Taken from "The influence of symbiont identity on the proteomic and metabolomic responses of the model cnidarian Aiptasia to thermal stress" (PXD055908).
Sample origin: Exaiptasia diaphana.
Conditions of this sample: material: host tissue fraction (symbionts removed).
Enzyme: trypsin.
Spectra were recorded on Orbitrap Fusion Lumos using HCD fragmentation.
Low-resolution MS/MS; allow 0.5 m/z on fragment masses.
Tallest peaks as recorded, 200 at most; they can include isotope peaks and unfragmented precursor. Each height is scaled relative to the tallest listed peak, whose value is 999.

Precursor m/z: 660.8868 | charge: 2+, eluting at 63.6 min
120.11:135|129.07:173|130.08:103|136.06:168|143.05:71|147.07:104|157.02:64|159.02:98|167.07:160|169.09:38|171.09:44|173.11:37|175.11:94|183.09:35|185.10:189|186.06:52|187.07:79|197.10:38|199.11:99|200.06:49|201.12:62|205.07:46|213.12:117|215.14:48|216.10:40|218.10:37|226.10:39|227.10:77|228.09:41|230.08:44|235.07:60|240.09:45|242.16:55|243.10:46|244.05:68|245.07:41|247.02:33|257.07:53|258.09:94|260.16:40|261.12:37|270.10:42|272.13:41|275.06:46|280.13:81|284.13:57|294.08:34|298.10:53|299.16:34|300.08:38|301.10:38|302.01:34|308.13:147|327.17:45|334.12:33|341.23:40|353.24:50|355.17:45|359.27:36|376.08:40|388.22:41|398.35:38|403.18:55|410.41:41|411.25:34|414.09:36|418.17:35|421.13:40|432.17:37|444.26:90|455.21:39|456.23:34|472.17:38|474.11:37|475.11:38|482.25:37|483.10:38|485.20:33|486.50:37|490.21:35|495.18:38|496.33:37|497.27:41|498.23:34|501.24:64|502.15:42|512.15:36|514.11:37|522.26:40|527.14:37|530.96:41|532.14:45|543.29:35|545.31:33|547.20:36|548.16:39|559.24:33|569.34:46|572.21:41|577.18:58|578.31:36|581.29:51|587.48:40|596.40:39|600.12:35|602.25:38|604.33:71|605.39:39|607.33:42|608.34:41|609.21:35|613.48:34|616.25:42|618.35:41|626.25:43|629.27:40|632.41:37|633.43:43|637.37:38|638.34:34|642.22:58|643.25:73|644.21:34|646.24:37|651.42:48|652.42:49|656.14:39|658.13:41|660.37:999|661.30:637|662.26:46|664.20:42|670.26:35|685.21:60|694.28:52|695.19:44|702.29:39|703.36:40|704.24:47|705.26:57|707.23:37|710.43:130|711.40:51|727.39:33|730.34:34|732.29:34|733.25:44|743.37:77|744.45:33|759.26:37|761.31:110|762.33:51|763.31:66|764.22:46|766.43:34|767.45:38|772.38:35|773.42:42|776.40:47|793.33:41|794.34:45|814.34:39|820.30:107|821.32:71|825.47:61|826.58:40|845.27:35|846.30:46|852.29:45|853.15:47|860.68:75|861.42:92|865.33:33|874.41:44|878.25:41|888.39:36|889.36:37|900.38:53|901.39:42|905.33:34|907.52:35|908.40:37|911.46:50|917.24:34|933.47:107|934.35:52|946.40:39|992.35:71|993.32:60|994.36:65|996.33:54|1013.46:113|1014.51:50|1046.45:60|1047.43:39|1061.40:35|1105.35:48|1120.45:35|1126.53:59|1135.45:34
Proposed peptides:
#1 H(cam)LLGVQDLLQK, 0.80
#2 (cam)-HLLGVQDLLQK, 0.05
#3 something else, 0.15
Peak labels for the leading candidate: [(129.07, "y1-H2O"), (147.07, "y1"), (167.07, "a1"), (257.07, "y2-H2O"), (275.06, "y2"), (280.13, "a2"), (308.13, "b2"), (388.22, "y3"), (403.18, "b3-H2O"), (421.13, "b3"), (501.24, "y4"), (616.25, "y5"), (820.30, "b7"), (821.32, "b7 isotope"), (900.38, "y8"), (933.47, "b8"), (934.35, "b8 isotope"), (1013.46, "y9"), (1014.51, "y9 isotope"), (1126.53, "y10")]